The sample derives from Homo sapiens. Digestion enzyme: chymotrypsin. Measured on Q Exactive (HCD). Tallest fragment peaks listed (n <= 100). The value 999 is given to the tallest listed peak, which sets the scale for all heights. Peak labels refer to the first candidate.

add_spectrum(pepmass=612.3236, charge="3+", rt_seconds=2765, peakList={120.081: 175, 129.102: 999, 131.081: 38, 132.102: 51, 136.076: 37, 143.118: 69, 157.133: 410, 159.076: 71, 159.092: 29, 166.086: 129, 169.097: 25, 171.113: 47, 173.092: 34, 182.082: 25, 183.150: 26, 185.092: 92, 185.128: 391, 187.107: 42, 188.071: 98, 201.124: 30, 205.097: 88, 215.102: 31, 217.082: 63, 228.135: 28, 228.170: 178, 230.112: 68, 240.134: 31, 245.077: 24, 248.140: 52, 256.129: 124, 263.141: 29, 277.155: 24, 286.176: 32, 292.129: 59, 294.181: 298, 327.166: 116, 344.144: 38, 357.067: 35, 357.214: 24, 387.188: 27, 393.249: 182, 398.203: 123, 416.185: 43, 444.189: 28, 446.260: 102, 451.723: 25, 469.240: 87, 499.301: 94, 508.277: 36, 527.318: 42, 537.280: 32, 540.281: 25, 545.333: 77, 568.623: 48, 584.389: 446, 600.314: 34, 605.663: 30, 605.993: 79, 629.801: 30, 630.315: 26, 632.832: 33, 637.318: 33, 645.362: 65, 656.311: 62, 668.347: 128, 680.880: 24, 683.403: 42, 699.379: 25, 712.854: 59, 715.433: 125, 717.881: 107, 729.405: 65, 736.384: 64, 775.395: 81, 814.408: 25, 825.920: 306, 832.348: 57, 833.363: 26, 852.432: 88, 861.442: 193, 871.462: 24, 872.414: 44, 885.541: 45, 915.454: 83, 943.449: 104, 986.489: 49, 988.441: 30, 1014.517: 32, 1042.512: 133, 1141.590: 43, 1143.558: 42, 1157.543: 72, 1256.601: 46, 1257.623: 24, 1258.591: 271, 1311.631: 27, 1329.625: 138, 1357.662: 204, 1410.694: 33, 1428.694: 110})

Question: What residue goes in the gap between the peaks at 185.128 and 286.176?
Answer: Gap of 101.048 observed, consistent with residue mass 101.048 for threonine (T).

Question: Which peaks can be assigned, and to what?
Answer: 166.09 -> y1 | 294.18 -> y2 | 393.25 -> y3 | 508.28 -> y4 | 637.32 -> y5 | 736.38 -> y6 | 632.83 -> y11²⁺ | 668.35 -> y12²⁺ | 717.88 -> y13²⁺ | 775.40 -> y14²⁺ | 825.92 -> y15²⁺ | 861.44 -> y16²⁺ | 185.13 -> b2 | 286.18 -> b3 | 871.46 -> b9 | 277.16 -> y2-NH3 | 852.43 -> y16-H2O²⁺ | 712.85 -> b14-H2O²⁺ | 157.13 -> a2 | 344.14 -> int. DVE | 387.19 -> int. ATDV | 120.08 -> immonium F

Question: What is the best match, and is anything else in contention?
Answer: IATDVASRGLDVEDVKF
Estimated confidence: 99%

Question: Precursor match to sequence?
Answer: Calculated m/z: 612.3230; error: +0.9 ppm.

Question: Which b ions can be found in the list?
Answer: b2, b3 and b9.

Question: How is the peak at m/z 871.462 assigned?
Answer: m/z: 871.462 | Ion: b9 | Description: the first 9 residues (IATDVASRG), charge 1+